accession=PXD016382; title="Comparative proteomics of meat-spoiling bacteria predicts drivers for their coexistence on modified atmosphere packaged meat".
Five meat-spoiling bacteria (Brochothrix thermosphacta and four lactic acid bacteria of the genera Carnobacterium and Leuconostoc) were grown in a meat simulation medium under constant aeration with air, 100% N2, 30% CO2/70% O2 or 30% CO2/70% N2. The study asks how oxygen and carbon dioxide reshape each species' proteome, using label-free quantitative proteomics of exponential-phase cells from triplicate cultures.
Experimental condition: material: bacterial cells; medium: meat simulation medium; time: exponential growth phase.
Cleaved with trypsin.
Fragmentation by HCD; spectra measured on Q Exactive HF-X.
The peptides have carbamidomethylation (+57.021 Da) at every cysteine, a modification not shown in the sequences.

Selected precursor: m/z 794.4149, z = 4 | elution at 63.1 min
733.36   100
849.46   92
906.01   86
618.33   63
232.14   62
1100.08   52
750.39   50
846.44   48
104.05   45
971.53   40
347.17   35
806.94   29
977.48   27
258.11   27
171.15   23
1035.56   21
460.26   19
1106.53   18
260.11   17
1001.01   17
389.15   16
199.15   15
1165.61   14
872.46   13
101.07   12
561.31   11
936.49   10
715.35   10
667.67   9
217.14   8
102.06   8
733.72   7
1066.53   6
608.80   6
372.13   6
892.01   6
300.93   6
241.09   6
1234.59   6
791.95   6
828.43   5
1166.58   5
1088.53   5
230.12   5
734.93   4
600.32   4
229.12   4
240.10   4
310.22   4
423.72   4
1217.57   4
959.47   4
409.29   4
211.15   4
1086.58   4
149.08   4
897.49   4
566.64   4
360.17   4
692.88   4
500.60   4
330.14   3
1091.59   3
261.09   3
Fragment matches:
- y2 +GR, 232.14
- b2 +VV, 199.15
- b4 +PI, 409.29
- b13^2, 734.93
- b14^2 +N, 791.95
- b15^2 +D, 849.46
- b15^3, 566.64
- b16^2 +I, 906.01
- b17^2 +M, 971.53
- b18^2 +Q, 1035.56
- b19^2 +E, 1100.08
- b19^3, 733.72
- b20^2 +M, 1165.61
- b23^3 +IDG, 872.46
- y6-17, 600.32
- y7-17, 715.35
- y8-17, 828.43
- y9-17, 959.47
- y10-17, 1088.53
- y11-17^2, 608.80
- b16-17^2, 897.49
- a2, 171.15
- int(PI), 211.15
- int(DI), 229.12
- int(QE-28), 230.12
- int(QE-18), 240.10
- int(QE), 258.11
- int(MQ), 260.11
- int(VPI), 310.22
- int(DIM), 360.17
- int(MQE), 389.15
- immonium Q, 101.07
- immonium E, 102.06
- immonium M, 104.05
Suggested sequence: VVPIVHNRPIEDVNDIMQEMIDGTINGR
Assignment confidence: 90%
Next best: -
PTMs: none
Monoisotopic mass: 3173.5962 Da
Error: +10.8 ppm
Share of listed intensity explained: 55%
Backbone bonds with an ion: 12 of 27
Observed mass: 3173.630 Da
Order not shown by the fragments: P3-I4, V5-V13, I21-G23, T24-N26, G27-R28